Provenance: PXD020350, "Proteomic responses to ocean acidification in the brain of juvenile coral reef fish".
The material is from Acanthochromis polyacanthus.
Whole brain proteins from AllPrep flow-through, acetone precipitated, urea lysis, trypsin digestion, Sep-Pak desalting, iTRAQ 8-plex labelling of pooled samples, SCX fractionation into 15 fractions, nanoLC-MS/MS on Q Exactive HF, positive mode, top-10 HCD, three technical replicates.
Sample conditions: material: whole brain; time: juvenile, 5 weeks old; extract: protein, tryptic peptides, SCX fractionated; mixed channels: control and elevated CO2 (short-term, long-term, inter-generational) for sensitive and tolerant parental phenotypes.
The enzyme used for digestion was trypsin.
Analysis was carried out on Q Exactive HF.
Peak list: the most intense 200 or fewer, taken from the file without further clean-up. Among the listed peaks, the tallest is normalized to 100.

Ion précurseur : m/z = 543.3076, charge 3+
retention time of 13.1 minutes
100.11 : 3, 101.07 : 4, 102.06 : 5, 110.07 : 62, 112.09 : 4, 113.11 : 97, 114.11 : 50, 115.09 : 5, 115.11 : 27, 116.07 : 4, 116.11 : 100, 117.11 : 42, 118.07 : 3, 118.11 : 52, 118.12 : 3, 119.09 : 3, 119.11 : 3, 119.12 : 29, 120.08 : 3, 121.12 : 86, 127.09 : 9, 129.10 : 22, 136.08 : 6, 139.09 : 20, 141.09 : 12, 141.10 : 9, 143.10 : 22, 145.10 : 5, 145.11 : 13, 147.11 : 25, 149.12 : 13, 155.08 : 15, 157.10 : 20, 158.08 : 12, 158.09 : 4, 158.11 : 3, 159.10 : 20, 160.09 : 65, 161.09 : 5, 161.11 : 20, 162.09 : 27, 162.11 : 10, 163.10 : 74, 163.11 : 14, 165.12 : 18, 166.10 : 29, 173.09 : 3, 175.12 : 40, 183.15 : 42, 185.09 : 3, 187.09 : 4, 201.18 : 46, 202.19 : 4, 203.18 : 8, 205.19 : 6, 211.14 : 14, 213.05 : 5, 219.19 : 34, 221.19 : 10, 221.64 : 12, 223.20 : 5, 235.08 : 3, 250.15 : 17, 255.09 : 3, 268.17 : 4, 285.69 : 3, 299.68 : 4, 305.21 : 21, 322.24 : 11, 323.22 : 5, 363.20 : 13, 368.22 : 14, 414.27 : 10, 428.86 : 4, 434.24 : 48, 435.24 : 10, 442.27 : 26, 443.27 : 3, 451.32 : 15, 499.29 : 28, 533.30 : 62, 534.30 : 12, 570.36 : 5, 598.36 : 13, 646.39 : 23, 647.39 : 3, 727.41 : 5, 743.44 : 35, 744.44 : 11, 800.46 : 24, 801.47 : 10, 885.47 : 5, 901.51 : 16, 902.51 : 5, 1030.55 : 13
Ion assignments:
mz,ion
175.12,y(1)+ +R
363.20,y(3)+ +ST
434.24,y(4)+ +A
533.30,y(5)+ +V
646.39,y(6)+ +I
743.44,y(7)+ +P
800.46,y(8)+ +G
901.51,y(9)+ +T
1030.55,y(10)+ +E
442.27,b(1)+ +(itraq8)-H
221.64,b(1)++
499.29,b(2)+ +G
250.15,b(2)++
598.36,b(3)+ +V
299.68,b(3)++
727.41,b(4)+ +E
885.47,b(6)+ +TG
158.09,y(1)-NH3+
414.27,a(1)+
570.36,a(3)+
268.17,int. GPI
102.06,imm E
110.07,imm H
112.09,imm R-NH3
305.21,intact tag
113.11,reporter
114.11,reporter
115.11,reporter
116.11,reporter
117.11,reporter
118.11,reporter
118.12,reporter
119.11,reporter
119.12,reporter
121.12,reporter
435.24,y(4)+ iso1
443.27,b(1)+ iso1
534.30,y(5)+ iso1
647.39,y(6)+ iso1
744.44,y(7)+ iso1
801.47,y(8)+ iso1
902.51,y(9)+ iso1
Best hit: (itraq8)-HGVETGPIVASTR
Confidence: 99%
Elemental formula: C63[13C]7H118N21[15N]O22; Monoisotopic mass: 1626.8996 Da; Mass error: +0.8 ppm; Cleavages seen: 11 of 12; Protein match: Thymopoietin b (A0A3Q1GGP7); Protein's organism: Acanthochromis polyacanthus